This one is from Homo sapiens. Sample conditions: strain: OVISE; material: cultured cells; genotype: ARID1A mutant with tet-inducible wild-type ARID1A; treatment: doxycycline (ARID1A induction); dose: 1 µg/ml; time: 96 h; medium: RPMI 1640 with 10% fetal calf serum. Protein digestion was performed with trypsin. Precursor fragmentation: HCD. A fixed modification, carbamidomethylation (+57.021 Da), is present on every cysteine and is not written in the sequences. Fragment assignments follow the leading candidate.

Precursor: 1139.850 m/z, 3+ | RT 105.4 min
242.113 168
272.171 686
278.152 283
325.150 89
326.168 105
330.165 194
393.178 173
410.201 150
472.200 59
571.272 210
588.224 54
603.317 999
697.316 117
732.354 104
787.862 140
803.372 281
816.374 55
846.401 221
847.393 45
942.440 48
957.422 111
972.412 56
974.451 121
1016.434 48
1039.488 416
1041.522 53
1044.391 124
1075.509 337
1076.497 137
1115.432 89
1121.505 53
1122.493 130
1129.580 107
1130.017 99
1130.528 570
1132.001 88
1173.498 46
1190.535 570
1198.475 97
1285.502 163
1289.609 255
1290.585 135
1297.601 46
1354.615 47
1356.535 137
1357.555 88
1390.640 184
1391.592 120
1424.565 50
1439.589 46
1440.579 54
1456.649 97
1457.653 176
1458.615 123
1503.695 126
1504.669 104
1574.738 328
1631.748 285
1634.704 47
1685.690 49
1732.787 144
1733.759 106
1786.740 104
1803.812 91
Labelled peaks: 278.152 -> y2 +MK, 393.178 -> y3 +D, 603.317 -> y5 +PL, 732.354 -> y6 +E, 846.401 -> y7 +N, 974.451 -> y8 +Q, 1075.509 -> y9 +T, 1190.535 -> y10 +D, 1289.609 -> y11 +V, 1390.640 -> y12 +T, 1574.738 -> y14 +PS, 787.862 -> y14++, 1631.748 -> y15 +G, 816.374 -> y15++, 1732.787 -> y16 +T, 1803.812 -> y17 +A, 330.165 -> b3 +TEV, 571.272 -> b6 +PGS, 1357.555 -> b14, 1685.690 -> b17 +QEA, 1786.740 -> b18 +T, 957.422 -> y8-NH3, 1173.498 -> y10-NH3, 1458.615 -> y28-H2O++, 242.113 -> int. PGS, 326.168 -> int. EVP, 410.201 -> int. PGSPA
ID: TEVPGSPAGTEGNCQEATGPSTVDTQNEPLDMK, probability 99%
PTMs: only the fixed ones
Elemental formula: C138H221N39O58S2
Theoretical neutral mass: 3416.4984 Da
Backbone bonds with an ion: 17 of 32
Species: Homo sapiens